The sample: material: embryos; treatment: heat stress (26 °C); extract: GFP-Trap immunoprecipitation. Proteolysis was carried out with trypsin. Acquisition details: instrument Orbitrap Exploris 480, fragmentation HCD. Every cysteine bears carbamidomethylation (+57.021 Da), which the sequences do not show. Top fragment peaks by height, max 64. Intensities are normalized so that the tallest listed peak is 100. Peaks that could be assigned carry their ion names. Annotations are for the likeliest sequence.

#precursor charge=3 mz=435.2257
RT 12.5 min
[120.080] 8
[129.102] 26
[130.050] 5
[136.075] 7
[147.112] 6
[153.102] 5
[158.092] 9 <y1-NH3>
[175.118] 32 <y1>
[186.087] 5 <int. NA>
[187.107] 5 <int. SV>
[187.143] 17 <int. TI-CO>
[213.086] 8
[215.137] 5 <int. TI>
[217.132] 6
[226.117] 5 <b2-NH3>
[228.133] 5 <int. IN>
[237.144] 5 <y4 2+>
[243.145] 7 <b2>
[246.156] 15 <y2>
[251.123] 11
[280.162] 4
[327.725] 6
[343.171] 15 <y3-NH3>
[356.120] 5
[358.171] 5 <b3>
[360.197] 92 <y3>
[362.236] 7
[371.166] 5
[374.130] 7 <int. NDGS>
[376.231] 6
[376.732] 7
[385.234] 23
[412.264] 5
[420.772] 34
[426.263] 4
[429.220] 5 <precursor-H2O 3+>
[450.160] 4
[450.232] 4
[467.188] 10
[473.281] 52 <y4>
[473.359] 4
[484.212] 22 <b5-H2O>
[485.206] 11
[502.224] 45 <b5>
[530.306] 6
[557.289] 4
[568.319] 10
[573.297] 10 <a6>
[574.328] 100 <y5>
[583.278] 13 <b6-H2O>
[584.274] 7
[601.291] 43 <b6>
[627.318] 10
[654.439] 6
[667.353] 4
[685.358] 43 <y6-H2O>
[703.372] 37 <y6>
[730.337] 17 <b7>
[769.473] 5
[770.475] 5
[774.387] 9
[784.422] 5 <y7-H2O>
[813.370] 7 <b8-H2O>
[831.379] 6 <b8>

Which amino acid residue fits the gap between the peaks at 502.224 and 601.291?
The residue matching the gap of 99.067 is valine (V), residue mass 99.068.

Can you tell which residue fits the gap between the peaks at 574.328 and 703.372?
Observed 129.044, residue mass 129.043, matched to glutamate (E).

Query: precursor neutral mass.
1302.655 Da, found by subtracting 1.00728 from the m/z and multiplying the difference by 3.

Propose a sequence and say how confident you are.
KNDGSVETINAR [99%]

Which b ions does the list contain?
b2, b3, b5, b6, b7 and b8.

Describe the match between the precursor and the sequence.
m/z (calc) = 435.2249; error = +1.9 ppm.